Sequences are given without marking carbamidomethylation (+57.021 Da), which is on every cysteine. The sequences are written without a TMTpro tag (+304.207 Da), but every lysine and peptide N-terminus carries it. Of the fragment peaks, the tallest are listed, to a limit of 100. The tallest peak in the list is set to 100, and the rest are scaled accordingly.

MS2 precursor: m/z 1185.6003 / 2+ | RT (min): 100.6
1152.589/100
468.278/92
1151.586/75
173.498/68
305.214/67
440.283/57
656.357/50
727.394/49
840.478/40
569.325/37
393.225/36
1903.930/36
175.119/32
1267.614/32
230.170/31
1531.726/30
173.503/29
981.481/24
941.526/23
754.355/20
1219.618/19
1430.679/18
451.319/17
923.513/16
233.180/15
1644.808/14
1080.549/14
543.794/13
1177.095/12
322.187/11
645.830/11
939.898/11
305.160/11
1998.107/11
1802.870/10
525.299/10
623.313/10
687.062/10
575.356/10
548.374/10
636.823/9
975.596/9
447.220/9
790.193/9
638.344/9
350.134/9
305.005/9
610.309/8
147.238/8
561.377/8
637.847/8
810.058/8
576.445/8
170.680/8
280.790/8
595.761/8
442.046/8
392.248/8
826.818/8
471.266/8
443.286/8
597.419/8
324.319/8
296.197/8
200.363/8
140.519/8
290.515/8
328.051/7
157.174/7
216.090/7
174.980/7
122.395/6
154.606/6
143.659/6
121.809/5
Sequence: YTSALTYDAVQVMTEAFR
Confidence: very high, 99%
Alternative assignments: none close
Modified residues: only the fixed ones; Elemental formula: C100[13C]7H165N23[15N]2O33S; Monoisotopic mass: 2369.1898 Da; Share of listed intensity explained: 56%; Bonds covered: 14 of 17; Source protein: Glutamate receptor 2 (Gria2, P19491); Organism: Rattus norvegicus; Measured neutral mass: 2369.186 Da; Order not fixed by the main ion series: Y7-D8, Q11-V12, T14-E15
Peak identities: y10 M+1 (1152.589), b1 (468.278), y10 (1151.586), intact tag (305.214), a1 (440.283), b3 (656.357), b4 (727.394), b5 (840.478), b2 (569.325), y3 (393.225), y1 (175.119), y8 (981.481), b6 (941.526), y6 (754.355), b8 (1219.618), b6-H2O (923.513), y9 (1080.549), precursor-NH3(2+) (1177.095), y2 (322.187), y2-NH3 (305.160), y5 (623.313), b3-H2O (638.344), internal-YDA (350.134)

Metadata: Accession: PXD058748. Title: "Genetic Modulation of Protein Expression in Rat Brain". The sample was taken from Rattus norvegicus. The protease used was trypsin. Fragment spectra were generated by HCD and measured on Orbitrap Fusion.